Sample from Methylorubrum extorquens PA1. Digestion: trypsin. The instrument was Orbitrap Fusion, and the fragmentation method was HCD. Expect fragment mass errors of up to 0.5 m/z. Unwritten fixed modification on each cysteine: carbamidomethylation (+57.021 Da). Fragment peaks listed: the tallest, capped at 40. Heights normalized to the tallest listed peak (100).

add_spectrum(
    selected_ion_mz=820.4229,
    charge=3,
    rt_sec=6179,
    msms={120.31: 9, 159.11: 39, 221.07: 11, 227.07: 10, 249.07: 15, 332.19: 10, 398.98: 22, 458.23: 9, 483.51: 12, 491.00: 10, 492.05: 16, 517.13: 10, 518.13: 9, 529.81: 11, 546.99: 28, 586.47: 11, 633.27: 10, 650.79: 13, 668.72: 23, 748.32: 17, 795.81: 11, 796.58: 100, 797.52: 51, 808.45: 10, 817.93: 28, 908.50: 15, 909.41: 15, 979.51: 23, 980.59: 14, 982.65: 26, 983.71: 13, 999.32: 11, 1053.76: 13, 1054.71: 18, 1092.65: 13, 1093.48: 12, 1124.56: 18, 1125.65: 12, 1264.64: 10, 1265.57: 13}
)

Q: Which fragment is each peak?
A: 458.23 y4+ | 586.47 y5+ | 796.58 y7+ | 398.98 y7++ | 982.65 y8+ | 492.05 y8++ | 1053.76 y9+ | 1124.56 y10+ | 748.32 b7+ | 908.50 b8+ | 979.51 b9+ | 1092.65 b10+ | 546.99 b10++ | 1264.64 b12+ | 633.27 b12++ | 668.72 b13++ | 159.11 imm W | 797.52 y7+ isotope | 980.59 b9+ isotope | 983.71 y8+ isotope | 1125.65 y10+ isotope

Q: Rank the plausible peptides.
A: (pyro)-QVEGHTICALGDAAAWPIQGLIR (prob. 0.99)

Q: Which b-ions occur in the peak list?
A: b7, b8, b9, b10, b12 and b13.

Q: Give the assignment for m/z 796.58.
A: The identity of the m/z 796.58 peak is y7+: the last 7 residues (PIQGLIR), charge 1+.